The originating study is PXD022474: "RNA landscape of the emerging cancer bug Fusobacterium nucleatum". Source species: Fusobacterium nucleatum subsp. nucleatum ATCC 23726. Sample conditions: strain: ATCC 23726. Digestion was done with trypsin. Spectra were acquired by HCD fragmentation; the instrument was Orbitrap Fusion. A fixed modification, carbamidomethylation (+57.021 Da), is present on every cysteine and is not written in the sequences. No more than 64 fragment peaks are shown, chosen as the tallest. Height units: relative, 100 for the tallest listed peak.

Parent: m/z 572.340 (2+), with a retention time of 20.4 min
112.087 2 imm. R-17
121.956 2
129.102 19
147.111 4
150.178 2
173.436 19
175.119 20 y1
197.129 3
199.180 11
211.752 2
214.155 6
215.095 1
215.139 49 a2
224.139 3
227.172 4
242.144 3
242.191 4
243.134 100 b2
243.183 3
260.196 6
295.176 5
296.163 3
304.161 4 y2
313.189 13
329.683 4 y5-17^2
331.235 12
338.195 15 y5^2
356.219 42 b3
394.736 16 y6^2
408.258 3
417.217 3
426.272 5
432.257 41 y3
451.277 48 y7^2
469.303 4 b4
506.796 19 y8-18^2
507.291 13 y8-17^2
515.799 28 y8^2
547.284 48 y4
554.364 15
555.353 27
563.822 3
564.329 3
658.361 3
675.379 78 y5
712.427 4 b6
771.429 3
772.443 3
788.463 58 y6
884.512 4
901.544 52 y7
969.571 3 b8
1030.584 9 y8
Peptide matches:
#1 LELLKDKER: confident
Elemental formula: C50H90N14O16
Calculated mass: 1142.6659 Da
Backbone bonds with an ion: 8 of 8
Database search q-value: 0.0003
Measured neutral mass: 1142.665 Da
Residues whose order the peaks leave open: none